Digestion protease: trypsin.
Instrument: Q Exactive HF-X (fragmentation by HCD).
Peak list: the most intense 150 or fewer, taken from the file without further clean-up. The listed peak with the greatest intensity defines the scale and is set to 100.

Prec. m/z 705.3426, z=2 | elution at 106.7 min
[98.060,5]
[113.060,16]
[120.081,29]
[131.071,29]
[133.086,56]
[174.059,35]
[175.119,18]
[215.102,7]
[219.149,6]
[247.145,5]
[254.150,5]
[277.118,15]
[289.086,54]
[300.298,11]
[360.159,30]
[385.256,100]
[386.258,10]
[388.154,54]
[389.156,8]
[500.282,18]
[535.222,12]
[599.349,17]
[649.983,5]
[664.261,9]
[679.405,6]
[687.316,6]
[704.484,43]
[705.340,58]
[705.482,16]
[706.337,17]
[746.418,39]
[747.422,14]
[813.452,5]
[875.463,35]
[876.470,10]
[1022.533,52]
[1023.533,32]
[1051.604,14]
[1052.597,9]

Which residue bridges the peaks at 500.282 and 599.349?
The interval measures 99.067 and matches valine (V), residue mass 99.068.

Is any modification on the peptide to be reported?
Yes, this peptide carries acetylation on the N-terminus.

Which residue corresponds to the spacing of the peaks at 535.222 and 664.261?
The distance between the peaks is 129.039, which fits the residue mass of glutamate (E), 129.043.

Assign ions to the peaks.
175.119 -> y(1) +R | 385.256 -> y(3) +PL | 500.282 -> y(4) +D | 599.349 -> y(5) +V | 746.418 -> y(6) +F | 875.463 -> y(7) +E | 1022.533 -> y(8) +F | 174.059 -> b(1) +[Acetyl]-M | 289.086 -> b(2) +D | 388.154 -> b(3) +V | 535.222 -> b(4) +F | 664.261 -> b(5) +E | 360.159 -> a(3) | 705.340 -> precursor(2+) | 215.102 -> int. DV | 219.149 -> int. VF-28 | 247.145 -> int. VF | 277.118 -> int. FE | 120.081 -> F immonium | 386.258 -> y(3) isotope | 389.156 -> b(3) isotope | 747.422 -> y(6) isotope | 876.470 -> y(7) isotope | 1023.533 -> y(8) isotope

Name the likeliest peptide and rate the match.
[Acetyl]-MDVFEFVDPLR
Certainty: almost certain, 99%

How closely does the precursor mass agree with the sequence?
theoretical_mz=705.3421; error=+0.7 ppm.